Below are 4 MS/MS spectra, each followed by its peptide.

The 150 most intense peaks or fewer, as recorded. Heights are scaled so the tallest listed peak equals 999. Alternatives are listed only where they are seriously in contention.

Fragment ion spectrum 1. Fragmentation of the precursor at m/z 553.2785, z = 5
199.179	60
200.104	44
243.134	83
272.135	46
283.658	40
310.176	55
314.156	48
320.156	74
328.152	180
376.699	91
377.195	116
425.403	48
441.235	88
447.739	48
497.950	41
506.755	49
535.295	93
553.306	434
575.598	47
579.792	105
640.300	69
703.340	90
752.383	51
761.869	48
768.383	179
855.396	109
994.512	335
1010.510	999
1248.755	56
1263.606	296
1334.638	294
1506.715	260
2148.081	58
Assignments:
200.10: internal-AAG
243.13: internal-LE
272.14: b2
310.18: y2
328.15: b5++
441.24: b7++
703.34: y13++
768.38: b6
855.40: y7
1010.51: b8
1263.61: y11
1334.64: y12
1506.72: y14
Peptide: RDHM[+15.9949]VLLEFVTAAGITHGMDELYK [0.90]
Monoisotopic mass: 2761.3568 Da; Explained intensity: 59%; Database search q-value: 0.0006; Measured neutral mass: 2761.356 Da

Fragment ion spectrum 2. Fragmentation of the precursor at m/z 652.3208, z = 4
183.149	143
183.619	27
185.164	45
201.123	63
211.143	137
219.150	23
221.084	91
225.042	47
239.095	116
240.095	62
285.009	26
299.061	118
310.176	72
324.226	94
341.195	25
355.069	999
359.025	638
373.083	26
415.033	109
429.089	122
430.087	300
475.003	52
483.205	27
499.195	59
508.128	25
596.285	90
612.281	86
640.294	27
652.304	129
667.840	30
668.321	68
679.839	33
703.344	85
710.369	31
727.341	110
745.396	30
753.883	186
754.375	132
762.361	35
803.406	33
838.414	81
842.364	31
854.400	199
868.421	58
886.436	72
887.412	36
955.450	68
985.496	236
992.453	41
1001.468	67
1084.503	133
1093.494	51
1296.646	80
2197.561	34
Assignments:
310.18: y2
499.20: b4
612.28: b5
703.34: y13++
803.41: y15++
854.40: b7
868.42: y16-NH3++
992.45: y8
1001.47: b8
1093.49: y9
Peptide: DHM[+15.9949]VLLEFVTAAGITHGMDELYK [0.90]
Monoisotopic mass: 2605.2556 Da; Explained intensity: 13%; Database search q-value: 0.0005; Measured neutral mass: 2605.254 Da

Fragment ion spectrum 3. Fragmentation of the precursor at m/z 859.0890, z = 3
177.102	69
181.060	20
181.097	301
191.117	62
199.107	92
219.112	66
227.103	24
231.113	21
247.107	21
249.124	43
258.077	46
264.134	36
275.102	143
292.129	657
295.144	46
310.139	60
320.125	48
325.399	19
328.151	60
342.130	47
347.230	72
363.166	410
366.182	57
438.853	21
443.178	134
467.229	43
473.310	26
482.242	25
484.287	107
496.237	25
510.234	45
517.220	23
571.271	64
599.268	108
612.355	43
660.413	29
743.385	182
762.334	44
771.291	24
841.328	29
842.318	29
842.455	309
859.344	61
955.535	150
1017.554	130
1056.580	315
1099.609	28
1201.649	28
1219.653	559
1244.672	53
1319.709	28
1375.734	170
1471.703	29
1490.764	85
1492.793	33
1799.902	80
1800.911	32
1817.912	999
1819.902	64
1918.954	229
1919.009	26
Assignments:
181.10: internal-TP-H2O
191.12: internal-AF-CO
199.11: internal-TP
219.11: internal-AF
231.11: internal-FT-H2O
249.12: internal-FT
264.13: a2
275.10: b2-NH3
292.13: b2
295.14: internal-FF
310.14: internal-PTE-H2O
328.15: internal-PTE
347.23: y3
363.17: b3
366.18: internal-AFF
443.18: internal-PTED
467.23: internal-AFFT
482.24: a4
484.29: y4
510.23: b4
599.27: internal-PTEDGV
743.39: y6
842.46: y7
955.54: y8
1056.58: y9
1201.65: y10-H2O
1219.65: y10
1375.73: y12
1490.76: y13
1799.90: y16-H2O
1800.91: y16-H2O isotope
1817.91: y16
1918.95: y17
Peptide: YQAFFTPTEDGVYTIVMQHTVK [0.99]
Monoisotopic mass: 2574.2465 Da; Explained intensity: 84%; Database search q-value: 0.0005; Measured neutral mass: 2574.245 Da

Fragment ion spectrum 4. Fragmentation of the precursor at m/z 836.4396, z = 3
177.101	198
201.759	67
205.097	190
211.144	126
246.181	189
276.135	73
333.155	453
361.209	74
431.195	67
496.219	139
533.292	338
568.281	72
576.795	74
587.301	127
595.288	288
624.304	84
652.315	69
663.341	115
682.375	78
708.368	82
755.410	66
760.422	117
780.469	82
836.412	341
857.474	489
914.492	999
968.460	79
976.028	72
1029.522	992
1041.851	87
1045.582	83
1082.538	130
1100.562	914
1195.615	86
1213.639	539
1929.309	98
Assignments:
177.10: a2
205.10: b2
246.18: y2
276.14: internal-FQ
333.16: b3
361.21: y3
496.22: b4
533.29: y5
595.29: b5
708.37: b6
760.42: y7
857.47: y8
914.49: y9
1029.52: y10
1082.54: y11-H2O
1100.56: y11
1213.64: y12
Peptide: GFQYVLDGSTLLLADGPNITADVK [0.99]
Monoisotopic mass: 2506.2955 Da; Explained intensity: 77%; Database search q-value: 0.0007; Measured neutral mass: 2506.297 Da

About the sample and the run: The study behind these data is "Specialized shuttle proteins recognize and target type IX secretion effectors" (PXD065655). The origin of the sample is Flavobacterium johnsoniae. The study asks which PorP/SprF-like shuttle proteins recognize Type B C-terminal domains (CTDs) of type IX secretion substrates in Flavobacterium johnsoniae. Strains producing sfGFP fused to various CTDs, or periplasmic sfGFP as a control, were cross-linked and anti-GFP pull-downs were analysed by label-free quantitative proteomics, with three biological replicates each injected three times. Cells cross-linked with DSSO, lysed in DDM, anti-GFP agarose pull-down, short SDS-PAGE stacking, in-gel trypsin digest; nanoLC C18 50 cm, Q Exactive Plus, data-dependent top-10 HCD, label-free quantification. The protease here was trypsin. Instrument: Q Exactive Plus. Fragment peaks have been charge-reduced to 1+ wherever their charge could be determined.